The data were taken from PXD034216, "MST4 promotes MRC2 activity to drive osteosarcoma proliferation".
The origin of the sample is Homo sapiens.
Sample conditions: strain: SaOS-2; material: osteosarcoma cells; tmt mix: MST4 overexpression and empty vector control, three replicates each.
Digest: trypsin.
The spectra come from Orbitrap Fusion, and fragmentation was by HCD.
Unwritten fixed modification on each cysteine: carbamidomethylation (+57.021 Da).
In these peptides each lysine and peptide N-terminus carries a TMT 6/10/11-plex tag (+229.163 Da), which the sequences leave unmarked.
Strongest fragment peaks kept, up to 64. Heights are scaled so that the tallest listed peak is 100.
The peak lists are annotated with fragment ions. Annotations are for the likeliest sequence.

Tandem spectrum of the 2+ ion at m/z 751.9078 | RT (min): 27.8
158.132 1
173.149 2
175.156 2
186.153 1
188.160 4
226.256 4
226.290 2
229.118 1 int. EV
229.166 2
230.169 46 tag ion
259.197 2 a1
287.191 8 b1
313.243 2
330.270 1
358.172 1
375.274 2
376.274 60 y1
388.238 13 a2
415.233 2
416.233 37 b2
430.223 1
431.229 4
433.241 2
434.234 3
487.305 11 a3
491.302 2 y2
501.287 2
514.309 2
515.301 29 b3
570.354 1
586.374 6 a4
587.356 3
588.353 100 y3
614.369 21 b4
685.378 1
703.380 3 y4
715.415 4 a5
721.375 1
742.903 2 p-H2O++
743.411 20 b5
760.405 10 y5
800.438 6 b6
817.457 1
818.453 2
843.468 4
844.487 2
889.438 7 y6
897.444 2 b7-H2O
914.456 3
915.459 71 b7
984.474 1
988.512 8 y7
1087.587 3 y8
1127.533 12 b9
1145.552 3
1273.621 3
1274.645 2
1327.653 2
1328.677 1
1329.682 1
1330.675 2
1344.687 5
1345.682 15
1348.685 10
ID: GEVVEGDPDK [near certain]
Mods: only the fixed ones | Molecular formula: C59[13C]8H109N13[15N]2O23 | Share of listed intensity explained: 82% | Cleavages seen: 9 of 9 | Organism: Homo sapiens | Precursor neutral mass: 1501.801 Da | Order not fixed by the main ion series: none